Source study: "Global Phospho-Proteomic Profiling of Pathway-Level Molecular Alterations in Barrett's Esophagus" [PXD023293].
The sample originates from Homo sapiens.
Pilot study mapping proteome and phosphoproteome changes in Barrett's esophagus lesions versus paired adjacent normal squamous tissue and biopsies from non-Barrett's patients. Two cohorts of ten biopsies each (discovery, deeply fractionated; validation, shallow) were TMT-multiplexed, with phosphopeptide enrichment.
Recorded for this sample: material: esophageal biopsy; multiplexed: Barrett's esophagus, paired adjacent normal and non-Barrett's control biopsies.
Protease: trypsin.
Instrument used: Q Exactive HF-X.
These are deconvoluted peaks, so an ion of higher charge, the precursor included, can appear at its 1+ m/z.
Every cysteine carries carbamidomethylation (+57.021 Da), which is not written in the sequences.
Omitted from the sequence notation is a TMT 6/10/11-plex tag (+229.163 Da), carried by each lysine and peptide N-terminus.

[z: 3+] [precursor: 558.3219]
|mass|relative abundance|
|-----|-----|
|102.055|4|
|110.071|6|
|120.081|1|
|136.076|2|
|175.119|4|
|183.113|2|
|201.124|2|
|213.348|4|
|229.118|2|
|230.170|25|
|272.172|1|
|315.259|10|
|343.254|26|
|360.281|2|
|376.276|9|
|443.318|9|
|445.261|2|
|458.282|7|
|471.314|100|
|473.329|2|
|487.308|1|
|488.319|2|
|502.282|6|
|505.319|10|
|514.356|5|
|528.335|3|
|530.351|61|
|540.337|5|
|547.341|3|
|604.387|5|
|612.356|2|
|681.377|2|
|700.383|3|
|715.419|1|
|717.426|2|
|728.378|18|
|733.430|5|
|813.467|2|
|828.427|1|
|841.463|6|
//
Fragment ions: 102.055 -> imm. E, 230.170 -> tag ion, 376.276 -> y1, 445.261 -> b2, 487.308 -> y2-H2O, 502.282 -> b3, 505.319 -> y2, 604.387 -> y3, 700.383 -> a5, 715.419 -> y4-H2O, 728.378 -> b5, 733.430 -> y4, 813.467 -> a6, 841.463 -> b6
Matches:
  SQGPEIVEVEK | 0.99
Mods: only the fixed ones; Formula: C68[13C]8H127N15[15N]2O24; Mass error: -0.6 ppm; Explained intensity: 27%; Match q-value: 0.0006; Protein's organism: Homo sapiens; Neutral mass: 1671.944 Da